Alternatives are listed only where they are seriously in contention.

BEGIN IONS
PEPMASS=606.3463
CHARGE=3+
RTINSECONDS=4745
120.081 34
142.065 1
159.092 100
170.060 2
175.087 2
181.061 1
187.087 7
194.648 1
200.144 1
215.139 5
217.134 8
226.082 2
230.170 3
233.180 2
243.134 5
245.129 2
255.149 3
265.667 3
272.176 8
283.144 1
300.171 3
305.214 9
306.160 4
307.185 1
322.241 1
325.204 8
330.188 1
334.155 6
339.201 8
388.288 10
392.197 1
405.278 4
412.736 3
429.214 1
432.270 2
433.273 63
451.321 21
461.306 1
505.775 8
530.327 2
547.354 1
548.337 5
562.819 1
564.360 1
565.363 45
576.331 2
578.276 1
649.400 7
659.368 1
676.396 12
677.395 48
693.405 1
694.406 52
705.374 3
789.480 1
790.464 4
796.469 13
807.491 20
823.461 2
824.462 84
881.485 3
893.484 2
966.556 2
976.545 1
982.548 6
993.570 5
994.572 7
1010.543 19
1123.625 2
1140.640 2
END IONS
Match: [TMTpro]-QPFFWLENK[TMTpro]
Certainty: almost certain, 99%
Theoretical neutral mass: 1816.0169 Da | Precursor mass error: +0.1 ppm | Cleavages seen: 8 of 8 | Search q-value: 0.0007 | Taxon: Mus musculus | Observed mass: 1816.017 Da | Order taken from the database: none
Annotation: imm F (120.08), imm W (159.09), internal LE-CO (215.14), internal PF-CO (217.13), internal LE (243.13), internal PF (245.13), internal WL-CO (272.18), internal WL (300.17), cleaved tag (305.21), internal FW-CO (306.16), internal FW (334.16), internal PFF (392.20), a1 (405.28), internal WLE (429.21), b1 (433.27), y1 (451.32), b2 (530.33), y2-H2O (547.35), y2-NH3 (548.34), y2 (565.36), internal PFFW (578.28), a3 (649.40), y3-H2O (676.40), b3 (677.40), y3 (694.41), y4-H2O (789.48), y4-NH3 (790.46), a4 (796.47), y4 (807.49), b4 (824.46), y5-NH3 (976.55), a5 (982.55), y5 (993.57), y5 iso1 (994.57), b5 (1010.54), b6 (1123.63), y6 (1140.64)

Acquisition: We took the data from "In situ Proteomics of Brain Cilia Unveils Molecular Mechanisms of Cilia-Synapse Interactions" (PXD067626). Species sampled: Mus musculus. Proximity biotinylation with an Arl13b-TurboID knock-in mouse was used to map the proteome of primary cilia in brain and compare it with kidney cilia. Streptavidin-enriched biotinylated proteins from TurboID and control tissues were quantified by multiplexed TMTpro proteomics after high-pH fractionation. Conditions of this sample: extract: streptavidin-enriched biotinylated proteins; fraction: fraction 11. The digestion used trypsin. The data were collected using HCD fragmentation.